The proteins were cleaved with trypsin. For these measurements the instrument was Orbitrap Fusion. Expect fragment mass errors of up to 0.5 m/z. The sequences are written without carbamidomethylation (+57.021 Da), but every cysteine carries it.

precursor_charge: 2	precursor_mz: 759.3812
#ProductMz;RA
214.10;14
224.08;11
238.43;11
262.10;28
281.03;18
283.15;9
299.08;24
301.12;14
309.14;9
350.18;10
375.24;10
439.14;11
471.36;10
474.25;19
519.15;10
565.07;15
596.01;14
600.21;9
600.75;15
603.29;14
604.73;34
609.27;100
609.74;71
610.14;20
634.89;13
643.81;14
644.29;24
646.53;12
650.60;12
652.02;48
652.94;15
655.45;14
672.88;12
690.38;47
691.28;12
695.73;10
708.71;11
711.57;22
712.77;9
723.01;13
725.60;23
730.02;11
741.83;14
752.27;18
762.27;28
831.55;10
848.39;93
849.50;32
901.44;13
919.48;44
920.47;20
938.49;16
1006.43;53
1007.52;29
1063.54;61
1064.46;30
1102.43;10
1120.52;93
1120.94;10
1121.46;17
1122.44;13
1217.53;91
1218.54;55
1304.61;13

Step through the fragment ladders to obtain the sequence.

The uncharged mass of the precursor at m/z 759.3812 (2+) is 1516.748 Da.

y ladder from the C-terminus, baseline water + proton = 19.018:
y2 262.10: +243.08 = possibly D + K/Q, or E + N, or G + W, or R + S
y3 375.24: +113.14 = L/I
y4 474.25: +99.01 = V
y5 603.29: +129.04 = E
y6 690.38: +87.09 = S
y8 848.39: +158.01 = possibly A + S, or G + T
y9 919.48: +71.09 = A
y10 1006.43: +86.95 = S
y11 1063.54: +57.11 = G
y12 1120.52: +56.98 = G
y13 1217.53: +97.01 = P
y14 1304.61: +87.08 = S
Last y ion to MH+: 213.15 = possibly G + R, or N + V

Take a proton (1.007) as the start and read the b series from the N-terminus:
b2 214.10: +213.09 = possibly G + R, or N + V
b3 301.12: +87.02 = S

Reading, N- to C-terminus: [213.09]SPGGSA[158.01]SEVL[243.08] (unresolved stretches are given as masses). Leu and Ile weigh the same, so both are written L.

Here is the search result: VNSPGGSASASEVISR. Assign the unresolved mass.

213.09: VN, 213.111 by calculation
158.01: SA, 158.069 by calculation
243.08: SR, 243.133 by calculation
The whole peptide comes to 1516.748 Da, against 1516.748 measured.

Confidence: 0.99
Fragment matches: y2 (262.10) | y3 (375.24) | y4 (474.25) | y5 (603.29) | y6 (690.38) | y8 (848.39) | y9 (919.48) | y10 (1006.43) | y11 (1063.54) | y12 (1120.52) | y13 (1217.53) | y13++ (609.27) | y14 (1304.61) | b2 (214.10) | b3 (301.12) | y9-H2O (901.44) | b3-H2O (283.15) | y6 isotope (691.28) | y8 isotope (849.50) | y9 isotope (920.47) | y10 isotope (1007.52) | y11 isotope (1064.46) | y13 isotope (1218.54)